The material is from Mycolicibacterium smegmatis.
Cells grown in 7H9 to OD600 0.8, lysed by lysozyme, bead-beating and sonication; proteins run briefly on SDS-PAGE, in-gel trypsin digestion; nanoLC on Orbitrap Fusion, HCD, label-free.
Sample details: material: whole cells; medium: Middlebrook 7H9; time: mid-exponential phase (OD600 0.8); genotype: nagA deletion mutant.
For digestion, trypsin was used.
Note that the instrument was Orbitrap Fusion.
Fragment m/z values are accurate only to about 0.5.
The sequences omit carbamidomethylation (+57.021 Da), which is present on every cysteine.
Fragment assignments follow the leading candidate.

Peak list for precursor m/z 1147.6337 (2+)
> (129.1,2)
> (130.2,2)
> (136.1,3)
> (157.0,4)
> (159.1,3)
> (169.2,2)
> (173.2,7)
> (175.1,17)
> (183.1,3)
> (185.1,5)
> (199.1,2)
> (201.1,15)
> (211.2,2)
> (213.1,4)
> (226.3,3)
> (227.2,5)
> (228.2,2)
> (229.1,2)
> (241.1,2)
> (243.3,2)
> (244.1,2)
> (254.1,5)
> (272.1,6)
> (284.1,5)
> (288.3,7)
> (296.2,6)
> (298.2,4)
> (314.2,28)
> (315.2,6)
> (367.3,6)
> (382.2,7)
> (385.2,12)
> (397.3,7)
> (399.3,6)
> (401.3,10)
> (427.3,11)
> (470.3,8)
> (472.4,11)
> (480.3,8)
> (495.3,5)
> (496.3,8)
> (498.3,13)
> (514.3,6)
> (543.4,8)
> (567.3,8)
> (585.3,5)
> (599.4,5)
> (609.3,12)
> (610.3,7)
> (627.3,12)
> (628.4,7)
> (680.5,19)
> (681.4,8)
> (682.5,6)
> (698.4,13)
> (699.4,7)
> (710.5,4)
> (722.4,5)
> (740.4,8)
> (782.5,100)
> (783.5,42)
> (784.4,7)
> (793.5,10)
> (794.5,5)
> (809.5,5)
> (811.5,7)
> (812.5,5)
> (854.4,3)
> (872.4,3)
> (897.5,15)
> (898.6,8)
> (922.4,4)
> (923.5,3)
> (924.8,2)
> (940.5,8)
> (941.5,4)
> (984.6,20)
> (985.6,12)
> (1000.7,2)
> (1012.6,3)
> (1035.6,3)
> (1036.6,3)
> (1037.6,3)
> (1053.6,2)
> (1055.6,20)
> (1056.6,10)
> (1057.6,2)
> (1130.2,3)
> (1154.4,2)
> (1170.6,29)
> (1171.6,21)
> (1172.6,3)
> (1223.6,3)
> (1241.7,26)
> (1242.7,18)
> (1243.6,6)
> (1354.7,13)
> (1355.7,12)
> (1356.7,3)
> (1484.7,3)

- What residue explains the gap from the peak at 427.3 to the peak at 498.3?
  It works out to 71.0, which fits alanine (A) (residue mass 71.0).

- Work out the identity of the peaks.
  175.1 -> y1 +R, 288.3 -> y2 +L, 401.3 -> y3 +L, 472.4 -> y4 +A, 543.4 -> y5 +A, 782.5 -> y8 +PAA, 897.5 -> y9 +D, 984.6 -> y10 +S, 1055.6 -> y11 +A, 1170.6 -> y12 +D, 1241.7 -> y13 +A, 1354.7 -> y14 +L, 201.1 -> b2 +TV, 314.2 -> b3 +L, 427.3 -> b4 +L, 498.3 -> b5 +A, 627.3 -> b6 +E, 698.4 -> b7 +A, 811.5 -> b8 +L, 940.5 -> b9 +E, 1053.6 -> b10 +L, 157.0 -> y1-H2O, 1223.6 -> y13-H2O, 183.1 -> b2-H2O, 296.2 -> b3-H2O, 480.3 -> b5-H2O, 609.3 -> b6-H2O, 680.5 -> b7-H2O, 793.5 -> b8-H2O, 1035.6 -> b10-H2O, 173.2 -> a2, 399.3 -> a4, 470.3 -> a5, 599.4 -> a6, 628.4 -> b6 iso1, 681.4 -> b7-H2O iso1, 699.4 -> b7 iso1, 783.5 -> y8 iso1, 812.5 -> b8 iso1, 898.6 -> y9 iso1, 941.5 -> b9 iso1, 985.6 -> y10 iso1, 1056.6 -> y11 iso1, 1171.6 -> y12 iso1, 1242.7 -> y13 iso1, 1355.7 -> y14 iso1

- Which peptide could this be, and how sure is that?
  {"TVLLAEALELADASDPAAAALLR": 0.99}

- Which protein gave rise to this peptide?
  Polyprenyl synthetase (MSMEG_4240, A0R029), residues 272 to 294; number of other genes with the same peptide: 1.

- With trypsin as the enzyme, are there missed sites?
  No, none.

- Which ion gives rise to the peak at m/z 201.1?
  Assignment for m/z 201.1: b2, i.e. the first 2 residues (TV), charge 1+.

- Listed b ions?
  b2, b3, b4, b5, b6, b7, b8, b9 and b10.